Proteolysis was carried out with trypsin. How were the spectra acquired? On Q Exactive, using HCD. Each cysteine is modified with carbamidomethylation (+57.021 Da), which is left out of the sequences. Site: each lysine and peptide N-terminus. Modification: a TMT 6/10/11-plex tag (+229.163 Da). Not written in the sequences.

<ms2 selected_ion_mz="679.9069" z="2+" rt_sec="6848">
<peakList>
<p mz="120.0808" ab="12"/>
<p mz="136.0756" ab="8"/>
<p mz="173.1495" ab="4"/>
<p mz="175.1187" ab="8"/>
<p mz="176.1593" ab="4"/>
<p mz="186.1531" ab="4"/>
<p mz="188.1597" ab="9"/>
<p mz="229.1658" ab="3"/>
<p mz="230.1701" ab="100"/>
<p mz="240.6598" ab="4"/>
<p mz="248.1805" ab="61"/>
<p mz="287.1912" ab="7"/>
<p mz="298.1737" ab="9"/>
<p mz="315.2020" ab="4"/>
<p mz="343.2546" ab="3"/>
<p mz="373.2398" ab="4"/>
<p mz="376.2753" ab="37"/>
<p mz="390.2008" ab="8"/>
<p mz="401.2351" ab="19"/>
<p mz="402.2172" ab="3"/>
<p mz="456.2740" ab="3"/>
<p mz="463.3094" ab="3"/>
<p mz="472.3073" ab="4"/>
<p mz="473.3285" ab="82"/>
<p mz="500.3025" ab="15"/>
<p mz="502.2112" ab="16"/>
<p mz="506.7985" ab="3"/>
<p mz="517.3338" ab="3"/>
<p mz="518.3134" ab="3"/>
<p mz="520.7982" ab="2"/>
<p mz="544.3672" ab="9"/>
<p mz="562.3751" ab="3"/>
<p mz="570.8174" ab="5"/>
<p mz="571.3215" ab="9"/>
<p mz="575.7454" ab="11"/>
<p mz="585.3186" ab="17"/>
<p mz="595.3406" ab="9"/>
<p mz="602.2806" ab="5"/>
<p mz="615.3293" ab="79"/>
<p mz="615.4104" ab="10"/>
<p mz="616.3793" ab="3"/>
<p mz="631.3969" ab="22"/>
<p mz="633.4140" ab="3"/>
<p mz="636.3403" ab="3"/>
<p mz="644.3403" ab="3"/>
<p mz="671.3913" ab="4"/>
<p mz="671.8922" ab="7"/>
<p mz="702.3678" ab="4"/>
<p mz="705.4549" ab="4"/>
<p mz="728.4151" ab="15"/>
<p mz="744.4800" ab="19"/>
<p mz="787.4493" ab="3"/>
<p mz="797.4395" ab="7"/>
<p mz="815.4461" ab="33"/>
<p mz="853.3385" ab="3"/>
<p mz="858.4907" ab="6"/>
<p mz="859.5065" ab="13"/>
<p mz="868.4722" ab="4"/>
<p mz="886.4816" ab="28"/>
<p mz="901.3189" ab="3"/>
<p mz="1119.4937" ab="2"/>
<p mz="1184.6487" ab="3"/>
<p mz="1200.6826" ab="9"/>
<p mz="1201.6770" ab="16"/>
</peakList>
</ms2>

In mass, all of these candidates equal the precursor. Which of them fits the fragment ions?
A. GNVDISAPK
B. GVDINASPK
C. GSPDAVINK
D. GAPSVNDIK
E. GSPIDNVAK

Option: A; peptide: GNVDISAPK. A count of matched b and y ions gives 13 for A, 6 for B, 2 for C, 2 for D and 2 for E.

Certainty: confident
Ions assigned: {"whole tag": 230.1701, "y2": 473.3285, "b4": 615.3293, "y1": 376.2753, "b6": 815.4461, "b7": 886.4816, "y4": 631.3969, "y5": 744.4800, "b2": 401.2351, "b3": 500.3025, "b5": 728.4151, "y6": 859.5065, "y3": 544.3672, "b6-H2O": 797.4395, "b1": 287.1912, "parent-NH3²⁺ M+1": 671.8922, "a7": 858.4907, "parent-NH3²⁺": 671.3913, "a3": 472.3073, "b7-H2O": 868.4722, "a2": 373.2398, "a6": 787.4493}